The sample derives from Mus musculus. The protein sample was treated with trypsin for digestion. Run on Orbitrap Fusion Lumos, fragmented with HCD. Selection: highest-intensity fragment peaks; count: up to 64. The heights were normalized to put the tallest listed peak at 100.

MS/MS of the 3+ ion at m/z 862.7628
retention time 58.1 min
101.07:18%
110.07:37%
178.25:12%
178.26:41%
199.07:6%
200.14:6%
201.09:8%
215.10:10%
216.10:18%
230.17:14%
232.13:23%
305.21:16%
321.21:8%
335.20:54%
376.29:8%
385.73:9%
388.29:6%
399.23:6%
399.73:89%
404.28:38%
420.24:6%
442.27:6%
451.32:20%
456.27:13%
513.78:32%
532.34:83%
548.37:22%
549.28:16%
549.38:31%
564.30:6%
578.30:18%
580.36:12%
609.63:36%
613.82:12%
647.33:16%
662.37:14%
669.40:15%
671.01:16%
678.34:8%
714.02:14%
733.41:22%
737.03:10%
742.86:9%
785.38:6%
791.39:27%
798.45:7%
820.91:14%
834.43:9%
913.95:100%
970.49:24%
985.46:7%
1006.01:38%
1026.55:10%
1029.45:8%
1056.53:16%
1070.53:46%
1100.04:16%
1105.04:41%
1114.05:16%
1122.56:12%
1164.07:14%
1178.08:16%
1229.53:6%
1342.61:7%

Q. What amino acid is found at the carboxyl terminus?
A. N, that is, asparagine.

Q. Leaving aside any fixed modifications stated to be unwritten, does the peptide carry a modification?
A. Yes, it carries a TMTpro tag on the N-terminus.

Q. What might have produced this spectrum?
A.
  (tmtpro)-VQHELDEAEERADIAESQVN (prob. 0.99)

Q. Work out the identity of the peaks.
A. {"101.07": "imm. Q", "110.07": "imm. H", "201.09": "internal EA", "215.10": "y2-NH3+", "216.10": "internal SQ", "232.13": "y2+", "305.21": "tag ion", "335.20": "b3++", "376.29": "a1+", "399.73": "b4++", "404.28": "b1+", "456.27": "b5++", "513.78": "b6++", "532.34": "b2+", "578.30": "b7++", "613.82": "b8++", "669.40": "b3+", "678.34": "b9++", "742.86": "b10++", "798.45": "b4+", "820.91": "b11++", "913.95": "b13++", "970.49": "b14++", "1006.01": "b15++", "1026.55": "b6+", "1070.53": "b16++", "1105.04": "b17-H2O++", "1114.05": "b17++", "1178.08": "b18++", "1342.61": "y12-H2O+"}

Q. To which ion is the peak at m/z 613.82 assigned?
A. m/z 613.82 is assigned as b8++, that is, the first 8 residues (VQHELDEA), charge 2+.

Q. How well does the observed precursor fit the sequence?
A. The calculated m/z is 862.7583, so the error is +5.2 ppm.

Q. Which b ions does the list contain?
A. b1, b2, b3, b4, b5, b6, b7, b8, b9, b10, b11, b13, b14, b15, b16, b17 and b18.